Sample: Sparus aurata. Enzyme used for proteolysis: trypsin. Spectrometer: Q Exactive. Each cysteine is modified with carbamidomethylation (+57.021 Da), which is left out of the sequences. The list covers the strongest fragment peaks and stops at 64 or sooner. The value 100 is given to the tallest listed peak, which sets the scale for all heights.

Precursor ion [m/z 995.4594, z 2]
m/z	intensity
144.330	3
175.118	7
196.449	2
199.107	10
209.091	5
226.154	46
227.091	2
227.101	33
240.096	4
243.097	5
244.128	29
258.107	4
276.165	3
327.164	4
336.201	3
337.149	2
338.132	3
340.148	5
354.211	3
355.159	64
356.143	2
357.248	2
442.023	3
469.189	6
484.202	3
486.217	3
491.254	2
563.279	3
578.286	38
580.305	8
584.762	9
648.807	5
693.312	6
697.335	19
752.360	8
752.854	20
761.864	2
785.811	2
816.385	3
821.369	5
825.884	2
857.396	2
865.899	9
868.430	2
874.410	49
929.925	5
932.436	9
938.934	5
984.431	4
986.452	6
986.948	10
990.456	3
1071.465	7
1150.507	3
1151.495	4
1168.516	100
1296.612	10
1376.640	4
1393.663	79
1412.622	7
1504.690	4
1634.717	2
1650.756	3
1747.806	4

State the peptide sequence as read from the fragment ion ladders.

Neutral precursor mass: 1988.904 Da, from m/z 995.4594 at charge 2+.

y fragments, read from the C-terminus, starting with one water and one proton (19.018):
y1 175.118: +156.100 = R
y2 276.165: +101.047 = T
y4 491.254: +215.089 = possibly N + T, or Q + S (order not shown)
y5 578.286: +87.032 = S
y6 693.312: +115.026 = D
y7 821.369: +128.057 = Q
y8 984.431: +163.062 = Y
y9 1071.465: +87.034 = S
y10 1168.516: +97.051 = P
y11 1296.612: +128.096 = K
y12 1393.663: +97.051 = P
y14 1650.756: +257.093 = possibly C(+57.02) + P, or E + Q (order not shown)
y15 1747.806: +97.050 = P
From the final y ion to the whole peptide (MH+): 242.11 = possibly N + Q (order not shown)

Reading the b ions from the N-terminus, with a proton (1.007) as the start:
b2 243.097: +242.090 = possibly N + Q (order not shown)
b3 340.148: +97.051 = P
b4 469.189: +129.041 = E
b? 1412.622: +943.433 = residues not identified by this step

The complement of y 1393.663 lies 128.07 from b 469.189: Q

Partial sequence: <gap 242.090>PEQPKPSYQDS<gap 215.089>TR.

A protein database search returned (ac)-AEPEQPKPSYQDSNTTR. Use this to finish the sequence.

242.090 Da is (ac)-AE, whose residues add up to 242.090.
215.089 Da is NT, whose residues add up to 215.091.
The peptide's calculated mass is 1988.908 Da.

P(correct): 99%
What each peak is: 175.12 [y1], 276.17 [y2], 491.25 [y4], 578.29 [y5], 693.31 [y6], 821.37 [y7], 984.43 [y8], 1071.47 [y9], 1168.52 [y10], 584.76 [y10++], 1296.61 [y11], 648.81 [y11++], 1393.66 [y12], 697.34 [y12++], 1650.76 [y14], 825.88 [y14++], 1747.81 [y15], 874.41 [y15++], 938.93 [y16++], 243.10 [b2], 340.15 [b3], 469.19 [b4], 1412.62 [b12], 484.20 [y8-NH3++], 1150.51 [y10-H2O], 1151.50 [y10-NH3], 1376.64 [y12-NH3], 1504.69 [y13-NH3], 752.36 [y13-H2O++], 752.85 [y13-NH3++], 865.90 [y15-NH3++], 929.93 [y16-H2O++], 986.45 [precursor-H2O++], 986.95 [precursor-NH3++], 199.11 [internal EP-CO], 209.09 [internal EP-H2O], 226.15 [internal PK], 227.10 [internal EP], 240.10 [internal EQ-H2O], 258.11 [internal EQ], 337.15 [internal PEQ-H2O], 338.13 [internal EPE-H2O], 354.21 [internal QPK], 355.16 [internal PEQ], 356.14 [internal EPE], 580.31 [internal PEQPK]